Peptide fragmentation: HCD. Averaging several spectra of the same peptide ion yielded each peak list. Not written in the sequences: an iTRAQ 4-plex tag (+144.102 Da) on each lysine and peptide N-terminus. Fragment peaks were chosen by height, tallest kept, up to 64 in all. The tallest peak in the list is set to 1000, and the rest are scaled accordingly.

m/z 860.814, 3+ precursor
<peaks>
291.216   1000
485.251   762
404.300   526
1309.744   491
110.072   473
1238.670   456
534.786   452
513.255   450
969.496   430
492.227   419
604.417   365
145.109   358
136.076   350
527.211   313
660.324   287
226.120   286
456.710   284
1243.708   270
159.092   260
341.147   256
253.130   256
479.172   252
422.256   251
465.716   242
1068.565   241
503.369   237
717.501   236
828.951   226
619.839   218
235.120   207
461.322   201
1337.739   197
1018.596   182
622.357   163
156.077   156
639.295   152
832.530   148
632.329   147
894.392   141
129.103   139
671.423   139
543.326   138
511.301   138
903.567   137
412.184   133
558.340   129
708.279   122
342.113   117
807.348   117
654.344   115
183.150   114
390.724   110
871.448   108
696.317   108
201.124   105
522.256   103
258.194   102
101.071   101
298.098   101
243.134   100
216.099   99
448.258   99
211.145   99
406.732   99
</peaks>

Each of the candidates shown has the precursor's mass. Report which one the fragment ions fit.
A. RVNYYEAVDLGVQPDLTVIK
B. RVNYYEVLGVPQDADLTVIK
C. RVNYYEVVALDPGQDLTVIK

Final answer: B, RVNYYEVLGVPQDADLTVIK.

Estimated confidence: 99%
Ion assignments:
101.071	immonium Q
136.076	immonium Y
145.109	tag ion
201.124	int. TV
226.120	int. PQ
291.216	y1
341.147	int. PQD
404.300	y2
412.184	int. PQDA
485.251	b6++
503.369	y3
527.211	int. PQDAD
534.786	b7++
604.417	y4
619.839	b9++
622.357	y10++
717.501	y5
832.530	y6
903.567	y7
969.496	b6
1018.596	y8
1068.565	b7
1238.670	b9
1243.708	y10
1309.744	a10
1337.739	b10